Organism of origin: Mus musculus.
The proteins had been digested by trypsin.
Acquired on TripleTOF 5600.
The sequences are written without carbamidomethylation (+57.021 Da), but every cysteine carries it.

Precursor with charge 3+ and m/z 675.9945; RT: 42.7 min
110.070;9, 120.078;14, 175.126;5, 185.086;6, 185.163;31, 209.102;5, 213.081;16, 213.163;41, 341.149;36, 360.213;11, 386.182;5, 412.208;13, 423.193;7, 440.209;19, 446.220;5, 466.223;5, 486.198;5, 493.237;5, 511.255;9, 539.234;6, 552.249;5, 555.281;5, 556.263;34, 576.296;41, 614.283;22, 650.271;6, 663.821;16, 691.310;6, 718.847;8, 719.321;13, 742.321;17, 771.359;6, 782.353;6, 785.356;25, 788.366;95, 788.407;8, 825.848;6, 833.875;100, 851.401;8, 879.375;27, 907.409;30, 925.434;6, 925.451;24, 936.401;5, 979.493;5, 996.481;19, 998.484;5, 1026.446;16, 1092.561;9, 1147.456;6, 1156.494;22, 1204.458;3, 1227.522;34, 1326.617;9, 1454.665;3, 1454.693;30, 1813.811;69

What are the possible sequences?
- VLFPDQVACAHPDICQR 99%

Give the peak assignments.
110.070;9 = immonium H, 120.078;14 = immonium F, 175.126;5 = unknown, 185.086;6 = unknown, 185.163;31 = a2, 209.102;5 = internal-AH, 213.081;16 = unknown, 213.163;41 = b2, 341.149;36 = internal-PDQ, 360.213;11 = unknown, 386.182;5 = y6-NH3^2+, 412.208;13 = unknown, 423.193;7 = unknown, 440.209;19 = unknown, 446.220;5 = unknown, 466.223;5 = unknown, 486.198;5 = unknown, 493.237;5 = unknown, 511.255;9 = internal-PDQVA, 539.234;6 = unknown, 552.249;5 = unknown, 555.281;5 = unknown, 556.263;34 = unknown, 576.296;41 = y4, 614.283;22 = y10^2+, 650.271;6 = unknown, 663.821;16 = unknown, 691.310;6 = y5, 718.847;8 = unknown, 719.321;13 = y12-NH3^2+, 742.321;17 = unknown, 771.359;6 = y6-NH3, 782.353;6 = unknown, 785.356;25 = y13^2+, 788.366;95 = y6, 788.407;8 = unknown, 825.848;6 = unknown, 833.875;100 = y14^2+, 851.401;8 = unknown, 879.375;27 = unknown, 907.409;30 = y15^2+, 925.434;6 = y7, 925.451;24 = unknown, 936.401;5 = unknown, 979.493;5 = unknown, 996.481;19 = y8, 998.484;5 = unknown, 1026.446;16 = unknown, 1092.561;9 = unknown, 1147.456;6 = unknown, 1156.494;22 = y9, 1204.458;3 = unknown, 1227.522;34 = y10, 1326.617;9 = y11, 1454.665;3 = y12, 1454.693;30 = unknown, 1813.811;69 = y15

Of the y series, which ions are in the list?
y4, y5, y6, y7, y8, y9, y10, y11, y12, y13, y14 and y15.

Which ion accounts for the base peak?
m/z 833.875: y14^2+, the last 14 residues (PDQVACAHPDICQR), charge 2+.

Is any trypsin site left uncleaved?
Missed cleavages: none.

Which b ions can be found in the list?
b2.